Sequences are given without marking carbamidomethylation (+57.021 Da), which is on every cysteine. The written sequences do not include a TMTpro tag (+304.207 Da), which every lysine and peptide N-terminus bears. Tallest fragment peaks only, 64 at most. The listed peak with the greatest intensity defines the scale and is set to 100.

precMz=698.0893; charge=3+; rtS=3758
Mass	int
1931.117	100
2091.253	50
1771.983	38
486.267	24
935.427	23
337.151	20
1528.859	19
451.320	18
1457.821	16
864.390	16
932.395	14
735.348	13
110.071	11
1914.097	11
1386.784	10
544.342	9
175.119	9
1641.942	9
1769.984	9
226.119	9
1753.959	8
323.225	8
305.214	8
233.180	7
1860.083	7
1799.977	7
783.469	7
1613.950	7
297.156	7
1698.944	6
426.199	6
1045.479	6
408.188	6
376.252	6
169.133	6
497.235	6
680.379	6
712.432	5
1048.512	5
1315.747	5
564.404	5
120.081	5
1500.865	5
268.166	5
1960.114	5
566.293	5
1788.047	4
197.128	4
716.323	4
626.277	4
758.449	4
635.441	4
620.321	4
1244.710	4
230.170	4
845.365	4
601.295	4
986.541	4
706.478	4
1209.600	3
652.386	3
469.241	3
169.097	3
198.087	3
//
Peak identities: 451.320 = y_1, 564.404 = y_2, 635.441 = y_3, 706.478 = y_4, 1244.710 = b_8, 1315.747 = b_9, 1386.784 = b_10, 1457.821 = b_11, 1528.859 = b_12, 1641.942 = b_13, 758.449 = b_4-NH3, 986.541 = b_6-NH3, 1500.865 = a_12, 1613.950 = a_13, 305.214 = intact tag
Likeliest peptide: SINRPMLQAAAALK - 0.90
Elemental formula: C80[13C]14H164N22[15N]4O24S | Calculated monoisotopic mass: 2091.2484 Da | Precursor mass error: -1.1 ppm | Explained intensity: 18% | Cleavages seen: 6 of 13 | Source protein: Bifunctional epoxide hydrolase 2 (Ephx2, P80299) | Residues: 100-113 | Species: Rattus norvegicus | Order taken from the database: S1-Q8

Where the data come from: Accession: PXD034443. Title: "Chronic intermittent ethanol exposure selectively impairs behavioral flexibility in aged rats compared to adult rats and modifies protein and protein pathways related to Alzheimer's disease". Species sampled: Rattus norvegicus. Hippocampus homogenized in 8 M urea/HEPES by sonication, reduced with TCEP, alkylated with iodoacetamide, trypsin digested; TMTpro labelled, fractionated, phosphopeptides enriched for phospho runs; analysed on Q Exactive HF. The sample: material: hippocampus; time: aged (70 weeks old at start); tmt mix: ethanol gavage and water gavage rats; fraction: 18. Digestion of the proteins employed trypsin. The instrument used was Q Exactive HF.